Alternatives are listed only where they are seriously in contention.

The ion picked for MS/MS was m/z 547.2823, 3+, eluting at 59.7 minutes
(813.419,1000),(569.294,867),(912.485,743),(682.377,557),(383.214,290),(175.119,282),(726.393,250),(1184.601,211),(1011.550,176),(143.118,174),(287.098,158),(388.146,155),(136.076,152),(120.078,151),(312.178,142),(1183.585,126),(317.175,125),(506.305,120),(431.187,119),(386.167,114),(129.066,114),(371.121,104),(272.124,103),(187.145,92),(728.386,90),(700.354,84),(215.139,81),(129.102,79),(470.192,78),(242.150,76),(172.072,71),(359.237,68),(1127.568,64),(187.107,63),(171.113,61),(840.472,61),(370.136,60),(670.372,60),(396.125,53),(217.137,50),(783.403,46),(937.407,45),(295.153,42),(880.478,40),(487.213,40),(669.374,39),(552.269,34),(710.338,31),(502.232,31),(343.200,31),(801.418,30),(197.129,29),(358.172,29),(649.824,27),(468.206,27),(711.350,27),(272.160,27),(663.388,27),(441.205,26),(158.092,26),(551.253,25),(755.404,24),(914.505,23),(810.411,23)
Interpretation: AGITNGDVVMIWAHR
How sure: very high
Molecular formula: C72H114N22O20S
Calculated mass: 1638.8300 Da
Share of listed intensity explained: 67%
Bond coverage: 11 of 14
Organism: Sordaria macrospora
Measured neutral mass: 1638.825 Da
Explained peaks: 175.119 y1 | 312.178 y2 | 383.214 y3 | 569.294 y4 | 682.377 y5 | 813.419 y6 | 912.485 y7 | 1011.550 y8 | 129.066 b2 | 242.150 b3 | 343.200 b4 | 158.092 y1-NH3 | 295.153 y2-NH3 | 552.269 y4-NH3 | 143.118 internal-GI-CO | 171.113 internal-GI | 172.072 internal-NG | 187.145 internal-IT-CO | 197.129 internal-IT-H2O | 215.139 internal-IT | 272.124 internal-GDV | 272.160 internal-GIT | 287.098 internal-NGD | 386.167 internal-NGDV | 388.146 internal-TNGD
Likely also present: KIVDNETLGYFLAR [z=3] - 359.237 y3 | 506.305 y4 | 669.374 y5 | 726.393 y6

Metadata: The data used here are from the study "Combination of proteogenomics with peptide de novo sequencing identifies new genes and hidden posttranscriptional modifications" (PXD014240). This one is from Sordaria macrospora. Conditions of this sample: strain: R19027 (wild type); genotype: wild type; genome: PRJNA391581; material: mycelium; time: 7 days; medium: BMM liquid medium; method: trypsin digestion, pH 8. Proteolytic enzyme: trypsin.